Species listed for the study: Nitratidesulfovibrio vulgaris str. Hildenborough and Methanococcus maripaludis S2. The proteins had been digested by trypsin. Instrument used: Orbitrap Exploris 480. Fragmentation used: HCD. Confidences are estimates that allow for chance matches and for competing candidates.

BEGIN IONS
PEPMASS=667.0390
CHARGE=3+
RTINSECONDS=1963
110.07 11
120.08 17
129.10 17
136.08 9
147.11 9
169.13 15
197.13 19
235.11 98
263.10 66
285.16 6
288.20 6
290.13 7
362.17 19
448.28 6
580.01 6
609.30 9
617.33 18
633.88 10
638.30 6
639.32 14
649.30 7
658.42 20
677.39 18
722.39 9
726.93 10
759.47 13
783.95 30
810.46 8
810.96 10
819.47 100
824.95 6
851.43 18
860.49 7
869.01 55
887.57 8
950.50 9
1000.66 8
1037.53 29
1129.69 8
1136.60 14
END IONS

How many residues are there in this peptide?
Residues: 18.

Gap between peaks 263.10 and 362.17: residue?
A difference of 99.07 is observed; it matches valine (V), residue mass 99.07.

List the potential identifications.
- DFVANVSHELKTPLTSIK [0.99]

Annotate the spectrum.
819.47 [y_15++], 235.11 [a_2], 263.10 [b_2], 869.01 [y_16++], 783.95 [y_14++], 658.42 [y_6], 362.17 [b_3], 677.39 [y_12++], 120.08 [Imm-F], 129.10 [y_1-H2O], 759.47 [y_7], 110.07 [Imm-H], 726.93 [y_13++], 810.96 [y_15-NH3++], 633.88 [y_11++], 147.11 [y_1], 887.57 [y_8], 1129.69 [y_10], 810.46 [y_15-H2O++], 860.49 [y_16-NH3++], 448.28 [y_4], 285.16 [internal VAN]
Probably mixed in: VPVSVEIASEFR (2+), giving 197.13 [b_2], 609.30 [y_5], 722.39 [y_6], 851.43 [y_7], 950.50 [y_8], 1037.53 [y_9], 1136.60 [y_10]